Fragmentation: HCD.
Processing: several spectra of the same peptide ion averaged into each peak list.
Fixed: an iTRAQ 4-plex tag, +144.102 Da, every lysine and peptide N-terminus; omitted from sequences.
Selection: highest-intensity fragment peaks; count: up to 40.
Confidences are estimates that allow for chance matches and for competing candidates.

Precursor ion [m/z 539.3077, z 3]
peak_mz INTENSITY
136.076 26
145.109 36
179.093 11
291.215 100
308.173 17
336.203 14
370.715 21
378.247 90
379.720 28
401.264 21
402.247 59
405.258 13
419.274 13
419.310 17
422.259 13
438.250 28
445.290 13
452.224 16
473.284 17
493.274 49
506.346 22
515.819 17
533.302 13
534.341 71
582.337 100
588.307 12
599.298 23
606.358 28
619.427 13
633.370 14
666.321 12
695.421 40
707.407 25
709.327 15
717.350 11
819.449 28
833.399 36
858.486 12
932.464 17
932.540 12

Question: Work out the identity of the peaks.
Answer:
| m/z | ion |
|---|---|
| 291.22 | y(1)+ |
| 419.27 | y(2)+ |
| 582.34 | y(3)+ |
| 695.42 | y(4)+ |
| 858.49 | y(5)+ |
| 308.17 | b(1)+ |
| 534.34 | b(3)+ |
| 336.20 | b(4)++ |
| 379.72 | b(5)++ |
| 401.26 | y(2)-H2O+ |
| 402.25 | y(2)-NH3+ |
| 370.72 | b(5)-H2O++ |
| 506.35 | a(3)+ |
| 533.30 | p-H2O+++ |
| 136.08 | imm Y |
| 145.11 | intact tag |

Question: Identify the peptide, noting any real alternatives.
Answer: YIIHSYLYQK, 0.99

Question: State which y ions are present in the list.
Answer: y1, y2, y3, y4 and y5.

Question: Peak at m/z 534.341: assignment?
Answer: m/z 534.341 is due to b(3)+, that is, the first 3 residues (YII), charge 1+.

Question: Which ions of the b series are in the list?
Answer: b1, b3, b4 and b5.